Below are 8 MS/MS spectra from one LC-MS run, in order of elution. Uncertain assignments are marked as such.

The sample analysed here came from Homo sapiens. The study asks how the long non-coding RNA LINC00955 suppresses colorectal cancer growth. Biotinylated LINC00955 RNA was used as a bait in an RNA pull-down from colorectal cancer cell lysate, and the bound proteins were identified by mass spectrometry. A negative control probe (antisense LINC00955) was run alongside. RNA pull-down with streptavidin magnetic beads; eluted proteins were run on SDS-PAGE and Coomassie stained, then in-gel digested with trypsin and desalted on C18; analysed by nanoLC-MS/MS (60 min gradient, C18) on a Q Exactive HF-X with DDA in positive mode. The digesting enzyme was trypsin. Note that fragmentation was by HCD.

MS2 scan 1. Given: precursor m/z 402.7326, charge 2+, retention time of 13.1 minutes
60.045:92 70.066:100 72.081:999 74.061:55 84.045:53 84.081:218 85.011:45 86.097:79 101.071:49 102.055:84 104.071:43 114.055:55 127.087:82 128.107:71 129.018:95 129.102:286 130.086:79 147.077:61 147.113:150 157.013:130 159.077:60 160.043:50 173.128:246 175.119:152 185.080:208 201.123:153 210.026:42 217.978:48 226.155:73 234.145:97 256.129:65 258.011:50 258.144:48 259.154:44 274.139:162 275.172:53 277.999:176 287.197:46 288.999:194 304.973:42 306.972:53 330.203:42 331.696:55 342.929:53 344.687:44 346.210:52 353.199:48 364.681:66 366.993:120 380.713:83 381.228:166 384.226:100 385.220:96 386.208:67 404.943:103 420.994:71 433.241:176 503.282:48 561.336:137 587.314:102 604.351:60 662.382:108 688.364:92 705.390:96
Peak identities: 147.113 is y1+ +K, 275.172 is y2+ +Q, 346.210 is y3+ +A, 433.241 is y4+ +S, 705.390 is y6+ +TK[+43.0058], 353.199 is y6++, 201.123 is b2+ +VT, 129.102 is y1-H2O+, 130.086 is y1-NH3+, 258.144 is y2-NH3+, 587.314 is y5-NH3+, 688.364 is y6-NH3+, 344.687 is y6-NH3++, 173.128 is a2+, 60.045 is imm(S), 72.081 is imm(V), 74.061 is imm(T), 84.045 is imm(Q-NH3), 84.081 is imm(K-NH3), 101.071 is imm(Q)
Call: VTK[+43.0058]SAQK
Assignment confidence: 85%
Molecular formula: C33H61N11O12; Monoisotopic mass: 803.4501 Da; Precursor error: +0.7 ppm; Explained intensity: 45%; Cleavages seen: 6 of 6; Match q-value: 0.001; Measured neutral mass: 803.451 Da

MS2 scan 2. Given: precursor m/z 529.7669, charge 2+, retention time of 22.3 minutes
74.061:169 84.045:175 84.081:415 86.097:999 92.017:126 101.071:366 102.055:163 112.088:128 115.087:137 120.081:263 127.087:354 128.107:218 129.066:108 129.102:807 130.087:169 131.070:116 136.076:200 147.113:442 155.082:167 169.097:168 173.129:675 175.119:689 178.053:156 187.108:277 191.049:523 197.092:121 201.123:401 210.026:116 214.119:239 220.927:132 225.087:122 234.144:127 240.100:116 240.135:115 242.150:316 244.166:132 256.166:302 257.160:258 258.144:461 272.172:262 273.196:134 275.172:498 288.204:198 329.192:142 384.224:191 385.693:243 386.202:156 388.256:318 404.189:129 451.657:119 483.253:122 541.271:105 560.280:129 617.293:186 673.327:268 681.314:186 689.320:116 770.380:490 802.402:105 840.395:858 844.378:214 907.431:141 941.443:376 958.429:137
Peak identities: 175.119 is y1+ +R, 272.172 is y2+ +P, 329.192 is y3+ +G, 673.327 is y7+, 386.202 is b3+ +VDK[+43.0058], 941.443 is y9-H2O+, 197.092 is b2-H2O+, 187.108 is a2+, 112.088 is imm(R-NH3)
Call: VDK[+43.0058]SAADGPR
Assignment confidence: 30%
Measured neutral mass: 1057.519 Da

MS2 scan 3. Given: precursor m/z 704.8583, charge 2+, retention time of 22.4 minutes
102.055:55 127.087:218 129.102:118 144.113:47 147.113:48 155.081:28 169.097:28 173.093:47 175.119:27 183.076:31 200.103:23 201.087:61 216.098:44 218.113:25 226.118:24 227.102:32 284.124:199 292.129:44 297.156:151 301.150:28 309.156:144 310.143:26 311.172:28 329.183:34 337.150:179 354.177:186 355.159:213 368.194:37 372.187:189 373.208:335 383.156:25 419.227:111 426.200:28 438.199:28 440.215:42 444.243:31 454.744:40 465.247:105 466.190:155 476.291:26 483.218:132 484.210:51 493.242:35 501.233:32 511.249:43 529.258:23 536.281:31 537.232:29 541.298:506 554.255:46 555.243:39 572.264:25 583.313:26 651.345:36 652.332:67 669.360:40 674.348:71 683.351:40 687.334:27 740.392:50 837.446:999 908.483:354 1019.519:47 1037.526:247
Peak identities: 147.113 is y1+ +K, 373.208 is y3+ +PE, 444.243 is y4+ +A, 541.298 is y5+ +P, 669.360 is y6+ +Q, 740.392 is y7+ +A, 837.446 is y8+ +P, 419.227 is y8++, 908.483 is y9+ +A, 454.744 is y9++, 1037.526 is y10+ +E, 201.087 is b2+ +EA, 372.187 is b3+ +K[+43.0058], 501.233 is b4+ +E, 572.264 is b5+ +A, 129.102 is y1-H2O+, 651.345 is y6-H2O+, 652.332 is y6-NH3+, 1019.519 is y10-H2O+, 183.076 is b2-H2O+, 354.177 is b3-H2O+, 355.159 is b3-NH3+, 483.218 is b4-H2O+, 554.255 is b5-H2O+, 555.243 is b5-NH3+, 426.200 is b8-NH3++, 102.055 is a1+, 173.093 is a2+, 169.097 is int. AP, 200.103 is int. AQ, 226.118 is int. QP, 227.102 is int. PE, 297.156 is int. PAQ, 301.150 is int. K[+43.0058]E, 368.194 is int. APAQ, 465.247 is int. PAQPA
Call: EAK[+43.0058]EAPAQPAPEK
Assignment confidence: 90%
Molecular formula: C60H97N17O22; Monoisotopic mass: 1407.6994 Da; Precursor error: +1.9 ppm; Explained intensity: 73%; Cleavages seen: 10 of 12; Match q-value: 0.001; Protein match: Splicing factor 3A subunit 2 (SF3A2, Q15428); Measured neutral mass: 1407.702 Da

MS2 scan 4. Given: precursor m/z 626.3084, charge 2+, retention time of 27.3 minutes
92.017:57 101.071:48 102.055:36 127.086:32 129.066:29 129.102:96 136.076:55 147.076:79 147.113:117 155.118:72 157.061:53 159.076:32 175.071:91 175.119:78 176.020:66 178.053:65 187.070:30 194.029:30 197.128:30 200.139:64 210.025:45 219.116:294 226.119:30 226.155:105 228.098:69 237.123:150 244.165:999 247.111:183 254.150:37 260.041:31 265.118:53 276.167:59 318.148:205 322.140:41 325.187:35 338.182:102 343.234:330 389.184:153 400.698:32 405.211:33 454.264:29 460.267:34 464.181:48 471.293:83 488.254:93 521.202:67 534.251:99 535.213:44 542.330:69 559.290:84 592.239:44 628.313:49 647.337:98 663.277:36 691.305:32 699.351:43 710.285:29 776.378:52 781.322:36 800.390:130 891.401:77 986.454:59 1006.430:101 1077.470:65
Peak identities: 147.113 is y1+ +K, 244.165 is y2+ +P, 343.234 is y3+ +V, 471.293 is y4+ +Q, 542.330 is y5+ +A, 247.111 is b2+ +M[+15.9949]V, 318.148 is b3+ +A, 389.184 is b4+ +A, 488.254 is b5+ +V, 559.290 is b6+ +A, 710.285 is b7+ +C[+47.9847], 781.322 is b8+ +A, 129.102 is y1-H2O+, 226.155 is y2-H2O+, 454.264 is y4-NH3+, 254.150 is b3-CH4SO+, 325.187 is b4-CH4SO+, 219.116 is a2+, 197.128 is int. VP, 101.071 is imm(Q)
Call: M[+15.9949]VAAVAC[+47.9847]AQVPK
Assignment confidence: 90%
Molecular formula: C51H90N14O18S2; Monoisotopic mass: 1250.5999 Da; Precursor error: +1.9 ppm; Explained intensity: 54%; Cleavages seen: 10 of 11; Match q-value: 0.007; Protein match: Methylcrotonoyl-CoA carboxylase beta chain, mitochondrial (MCCC2, Q9HCC0); Measured neutral mass: 1250.602 Da

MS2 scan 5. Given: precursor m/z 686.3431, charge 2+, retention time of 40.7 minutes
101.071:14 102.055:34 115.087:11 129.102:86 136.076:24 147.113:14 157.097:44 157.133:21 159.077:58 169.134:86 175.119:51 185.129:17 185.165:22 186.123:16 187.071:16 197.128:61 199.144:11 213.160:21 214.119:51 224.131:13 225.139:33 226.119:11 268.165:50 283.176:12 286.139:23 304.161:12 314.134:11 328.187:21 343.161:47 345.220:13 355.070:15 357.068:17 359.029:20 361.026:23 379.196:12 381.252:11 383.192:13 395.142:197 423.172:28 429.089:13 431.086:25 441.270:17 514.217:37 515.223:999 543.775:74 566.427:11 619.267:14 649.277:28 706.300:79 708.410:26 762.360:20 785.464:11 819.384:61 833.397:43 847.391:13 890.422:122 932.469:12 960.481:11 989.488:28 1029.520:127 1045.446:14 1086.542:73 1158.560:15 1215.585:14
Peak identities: 175.119 is y1+ +R, 304.161 is y2+ +E, 619.267 is y4+ +EE[+57.0215], 706.300 is y5+ +S, 819.384 is y6+ +L, 890.422 is y7+ +A, 989.488 is y8+ +V, 1086.542 is y9+ +P, 543.775 is y9++, 1215.585 is y10+ +E, 157.097 is b2+ +VG, 286.139 is b3+ +E, 383.192 is b4+ +P, 129.102 is a2+, 268.165 is int. PVA, 381.252 is int. PVAL, 102.055 is imm(E)
Call: VGEPVALSEE[+57.0215]ER
Assignment confidence: 35%
Other candidates: VGEPVALSE[+57.0215]EER, 35%
Measured neutral mass: 1370.672 Da

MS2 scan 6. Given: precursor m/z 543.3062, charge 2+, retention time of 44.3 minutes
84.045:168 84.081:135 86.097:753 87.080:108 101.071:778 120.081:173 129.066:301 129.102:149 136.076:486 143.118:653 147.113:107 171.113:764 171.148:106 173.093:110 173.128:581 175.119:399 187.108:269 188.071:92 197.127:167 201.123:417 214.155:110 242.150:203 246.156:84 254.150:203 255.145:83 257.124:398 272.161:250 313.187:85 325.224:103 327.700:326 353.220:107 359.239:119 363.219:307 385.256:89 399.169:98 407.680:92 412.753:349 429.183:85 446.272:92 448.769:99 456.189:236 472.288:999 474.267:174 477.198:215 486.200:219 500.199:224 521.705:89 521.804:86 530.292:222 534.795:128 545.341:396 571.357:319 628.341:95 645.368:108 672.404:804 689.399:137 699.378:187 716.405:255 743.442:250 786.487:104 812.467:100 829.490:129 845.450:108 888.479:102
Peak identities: 175.119 is y1+ +R, 246.156 is y2+ +A, 359.239 is y3+ +I, 474.267 is y4+ +D, 645.368 is y5+ +K[+43.0058], 716.405 is y6+ +A, 829.490 is y7+ +L, 129.066 is b2+ +GA, 257.124 is b3+ +Q, 628.341 is y5-NH3+, 699.378 is y6-NH3+, 812.467 is y7-NH3+, 101.071 is a2+, 534.795 is p-NH3++, 313.187 is int. AQL, 84.045 is imm(Q-NH3), 86.097 is imm(L/I)
Call: GAQLAK[+43.0058]DIAR
Assignment confidence: 90%
Molecular formula: C45H80N16O15; Monoisotopic mass: 1084.5989 Da; Precursor error: -1.0 ppm; Explained intensity: 27%; Cleavages seen: 8 of 9; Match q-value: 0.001; Protein match: U2 small nuclear ribonucleoprotein A' (SNRPA1, P09661); Measured neutral mass: 1084.598 Da

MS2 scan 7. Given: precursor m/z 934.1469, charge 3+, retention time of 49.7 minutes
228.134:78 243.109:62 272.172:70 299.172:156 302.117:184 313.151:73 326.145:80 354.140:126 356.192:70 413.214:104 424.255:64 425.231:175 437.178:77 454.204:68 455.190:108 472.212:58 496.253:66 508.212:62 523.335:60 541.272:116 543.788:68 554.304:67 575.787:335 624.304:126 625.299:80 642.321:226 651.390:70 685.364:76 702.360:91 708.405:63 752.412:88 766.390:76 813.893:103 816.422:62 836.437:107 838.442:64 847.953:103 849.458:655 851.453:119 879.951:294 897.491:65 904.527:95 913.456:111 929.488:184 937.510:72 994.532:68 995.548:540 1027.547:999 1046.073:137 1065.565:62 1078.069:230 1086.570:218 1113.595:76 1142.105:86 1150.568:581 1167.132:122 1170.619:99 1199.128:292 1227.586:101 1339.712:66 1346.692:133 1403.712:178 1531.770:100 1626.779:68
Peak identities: no assignments
Call: unidentified
Measured neutral mass: 2799.419 Da

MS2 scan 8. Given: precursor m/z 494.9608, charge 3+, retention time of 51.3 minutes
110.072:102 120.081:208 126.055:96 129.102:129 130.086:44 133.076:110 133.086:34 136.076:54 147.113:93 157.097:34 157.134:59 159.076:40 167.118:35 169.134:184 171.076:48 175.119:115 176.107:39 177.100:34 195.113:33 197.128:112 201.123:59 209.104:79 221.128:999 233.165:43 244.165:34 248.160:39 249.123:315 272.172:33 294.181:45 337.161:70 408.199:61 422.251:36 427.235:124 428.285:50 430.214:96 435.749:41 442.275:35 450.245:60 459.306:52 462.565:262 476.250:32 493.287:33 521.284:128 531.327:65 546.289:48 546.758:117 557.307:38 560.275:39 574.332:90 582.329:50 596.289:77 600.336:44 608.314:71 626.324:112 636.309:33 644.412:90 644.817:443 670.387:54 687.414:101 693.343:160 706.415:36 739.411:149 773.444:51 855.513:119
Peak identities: 175.119 is y1+ +R, 459.306 is y3+ +LK[+43.0058], 574.332 is y4+ +D, 687.414 is y5+ +I, 442.275 is y7++ +PV, 600.336 is b6+, 557.307 is y4-NH3+, 670.387 is y5-NH3+, 582.329 is b6-H2O+
Call: QSTVLAPVIDLK[+43.0058]R
Assignment confidence: 40%
Measured neutral mass: 1481.861 Da